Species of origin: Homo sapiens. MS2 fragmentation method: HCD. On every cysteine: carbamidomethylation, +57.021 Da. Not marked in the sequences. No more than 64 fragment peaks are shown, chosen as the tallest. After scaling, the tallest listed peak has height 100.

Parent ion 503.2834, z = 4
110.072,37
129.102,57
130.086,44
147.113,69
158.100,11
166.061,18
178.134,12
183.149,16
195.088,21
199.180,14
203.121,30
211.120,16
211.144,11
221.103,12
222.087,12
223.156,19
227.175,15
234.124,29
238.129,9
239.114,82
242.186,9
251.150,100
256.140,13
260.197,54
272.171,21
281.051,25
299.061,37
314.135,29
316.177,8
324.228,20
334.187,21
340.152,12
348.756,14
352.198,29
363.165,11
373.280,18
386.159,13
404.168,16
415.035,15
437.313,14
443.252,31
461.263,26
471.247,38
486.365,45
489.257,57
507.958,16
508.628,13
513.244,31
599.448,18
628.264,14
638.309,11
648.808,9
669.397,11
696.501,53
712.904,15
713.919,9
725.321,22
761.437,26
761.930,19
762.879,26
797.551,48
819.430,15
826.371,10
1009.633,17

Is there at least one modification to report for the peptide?
No reportable modification.

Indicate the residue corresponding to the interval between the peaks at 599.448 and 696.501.
The match is proline (P): gap 97.053, residue mass 97.053.

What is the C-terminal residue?
The residue is lysine (K).

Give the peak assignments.
- 110.072: imm H
- 129.102: y(1)-H2O
- 130.086: y(1)-NH3
- 147.113: y(1)
- 183.149: int. PI-CO
- 199.180: int. IL-CO
- 211.120: int. HT-CO
- 211.144: int. PI
- 221.103: int. HT-H2O
- 223.156: a(2)
- 227.175: int. IL
- 239.114: int. HT
- 242.186: y(2)-H2O
- 251.150: b(2)
- 260.197: y(2)
- 314.135: int. PDT
- 324.228: int. PIL
- 334.187: b(3)-H2O
- 348.756: y(6) 2+
- 352.198: b(3)
- 373.280: y(3)
- 437.313: int. PILI
- 461.263: a(4)
- 471.247: b(4)-H2O
- 486.365: y(4)
- 489.257: b(4)
- 507.958: y(14) 3+
- 513.244: int. PSGRD
- 599.448: y(5)
- 648.808: b(12)-H2O 2+
- 669.397: y(12) 2+
- 696.501: y(6)
- 712.904: y(13) 2+
- 761.437: y(14) 2+
- 762.879: b(14) 2+
- 797.551: y(7)
- 819.430: b(15) 2+
- 1009.633: y(9)

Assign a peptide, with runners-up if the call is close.
LHTHPSGRDPDTPILIIK
Assignment confidence: 0.99

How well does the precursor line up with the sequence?
We calculate m/z 503.2837, so the error is -0.7 ppm.

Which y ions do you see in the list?
y1, y2, y3, y4, y5, y6, y7, y9, y12, y13 and y14.